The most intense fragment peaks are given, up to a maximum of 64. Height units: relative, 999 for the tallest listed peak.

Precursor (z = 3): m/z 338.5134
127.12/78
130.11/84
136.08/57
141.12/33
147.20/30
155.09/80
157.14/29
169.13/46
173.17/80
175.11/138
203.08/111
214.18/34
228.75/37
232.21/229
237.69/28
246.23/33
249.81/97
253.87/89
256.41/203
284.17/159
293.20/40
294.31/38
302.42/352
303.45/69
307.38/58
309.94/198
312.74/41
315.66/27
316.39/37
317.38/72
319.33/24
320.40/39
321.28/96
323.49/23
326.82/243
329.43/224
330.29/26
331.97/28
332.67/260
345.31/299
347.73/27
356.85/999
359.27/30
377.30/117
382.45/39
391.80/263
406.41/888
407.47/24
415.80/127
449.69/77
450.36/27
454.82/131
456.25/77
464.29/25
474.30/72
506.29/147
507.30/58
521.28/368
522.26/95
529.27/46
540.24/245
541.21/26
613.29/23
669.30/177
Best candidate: DSVVDTIHK
ID confidence: 95%
Modified residues: none
Chemical formula: C43H72N12O16
Bond coverage: 5 of 8
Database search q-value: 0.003
Measured neutral mass: 1012.518 Da
Order taken from the database: D1-S2, D5-I7
Explained peaks: y1-NH3 = 130.11, y1 = 147.20, a2 = 175.11, b2 = 203.08, y4^2 or b5-H2O^2 = 249.81, y2 = 284.17, b3 = 302.42, precursor-H2O^3 = 332.67, y6^2 = 356.85, y7^2 = 406.41, y5 = 613.29

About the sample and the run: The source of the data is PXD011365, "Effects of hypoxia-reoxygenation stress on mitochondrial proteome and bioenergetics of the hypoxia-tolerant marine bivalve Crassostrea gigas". The sample analysed here came from Magallana gigas. Digestion enzyme: trypsin. Fragment masses are of low resolution, good to about 0.5 m/z.